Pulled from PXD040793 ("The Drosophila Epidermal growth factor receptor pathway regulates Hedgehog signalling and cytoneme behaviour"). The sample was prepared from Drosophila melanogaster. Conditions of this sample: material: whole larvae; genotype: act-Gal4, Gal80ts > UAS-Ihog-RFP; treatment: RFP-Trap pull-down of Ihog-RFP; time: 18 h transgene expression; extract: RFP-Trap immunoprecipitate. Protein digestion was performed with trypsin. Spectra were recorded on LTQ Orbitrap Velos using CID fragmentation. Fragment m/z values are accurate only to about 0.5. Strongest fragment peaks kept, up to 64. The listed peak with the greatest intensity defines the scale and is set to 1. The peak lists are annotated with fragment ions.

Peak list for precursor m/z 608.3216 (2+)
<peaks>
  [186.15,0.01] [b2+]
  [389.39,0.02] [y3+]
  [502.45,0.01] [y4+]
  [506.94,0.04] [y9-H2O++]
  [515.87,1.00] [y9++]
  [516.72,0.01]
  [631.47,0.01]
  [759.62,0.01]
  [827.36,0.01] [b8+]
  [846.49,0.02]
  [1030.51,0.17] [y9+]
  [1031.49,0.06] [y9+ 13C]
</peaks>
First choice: GQPSSQEITIR, 0.99
PTMs: none | Theoretical neutral mass: 1214.6255 Da | Mass error: +2.6 ppm | Intensity explained: 96% | Backbone bonds with an ion: 3 of 10 | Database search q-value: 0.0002 | Protein: Interference hedgehog (ihog, Q9VM64) | Location: 263-273 | Protein's organism: Drosophila melanogaster | Order not shown by the fragments: G1-Q2, P3-E7, T9-R11